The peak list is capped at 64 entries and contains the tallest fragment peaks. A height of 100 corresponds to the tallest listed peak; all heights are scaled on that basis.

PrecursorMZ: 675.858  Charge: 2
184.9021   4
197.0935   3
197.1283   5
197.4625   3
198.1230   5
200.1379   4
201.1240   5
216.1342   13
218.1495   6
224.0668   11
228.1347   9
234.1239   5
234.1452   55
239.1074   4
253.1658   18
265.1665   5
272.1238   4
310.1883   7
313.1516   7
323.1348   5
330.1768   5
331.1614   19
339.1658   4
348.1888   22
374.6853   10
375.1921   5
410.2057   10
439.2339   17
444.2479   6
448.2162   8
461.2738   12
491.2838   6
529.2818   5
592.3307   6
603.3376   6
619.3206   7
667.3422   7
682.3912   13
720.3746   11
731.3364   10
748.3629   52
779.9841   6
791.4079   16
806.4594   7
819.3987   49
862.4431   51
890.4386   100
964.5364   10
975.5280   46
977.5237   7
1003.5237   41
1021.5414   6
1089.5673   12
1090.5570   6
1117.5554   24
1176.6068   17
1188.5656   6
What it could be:
1. (cam)-LREYEAALNSK	0.40
2. LRE(cam)YEAALNSK	0.25
3. something else	0.35
Measured neutral mass: 1349.701 Da
Fragment ions, assuming the first:
184.9021   4 "unknown"
197.0935   3 "unknown"
197.1283   5 "unknown"
197.4625   3 "unknown"
198.1230   5 "unknown"
200.1379   4 "int LN-28"
201.1240   5 "unknown"
216.1342   13 "y2-18"
218.1495   6 "unknown"
224.0668   11 "unknown"
228.1347   9 "int LN"
234.1239   5 "unknown"
234.1452   55 "y2"
239.1074   4 "unknown"
253.1658   18 "unknown"
265.1665   5 "unknown"
272.1238   4 "int EAA"
310.1883   7 "b2-17"
313.1516   7 "unknown"
323.1348   5 "unknown"
330.1768   5 "y3-18"
331.1614   19 "y3-17"
339.1658   4 "unknown"
348.1888   22 "y3"
374.6853   10 "b5^2"
375.1921   5 "unknown"
410.2057   10 "b6^2"
439.2339   17 "b3-17"
444.2479   6 "y4-17"
448.2162   8 "unknown"
461.2738   12 "y4"
491.2838   6 "unknown"
529.2818   5 "unknown"
592.3307   6 "unknown"
603.3376   6 "unknown"
619.3206   7 "b4"
667.3422   7 "precursor-17^2"
682.3912   13 "unknown"
720.3746   11 "unknown"
731.3364   10 "b5-17"
748.3629   52 "b5"
779.9841   6 "unknown"
791.4079   16 "a6"
806.4594   7 "unknown"
819.3987   49 "b6"
862.4431   51 "a7"
890.4386   100 "b7"
964.5364   10 "unknown"
975.5280   46 "a8"
977.5237   7 "unknown"
1003.5237   41 "b8"
1021.5414   6 "unknown"
1089.5673   12 "a9"
1090.5570   6 "unknown"
1117.5554   24 "b9"
1176.6068   17 "unknown"
1188.5656   6 "unknown"

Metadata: The peptides come from proteins digested with trypsin. Instrument = Q Exactive; fragmentation = HCD.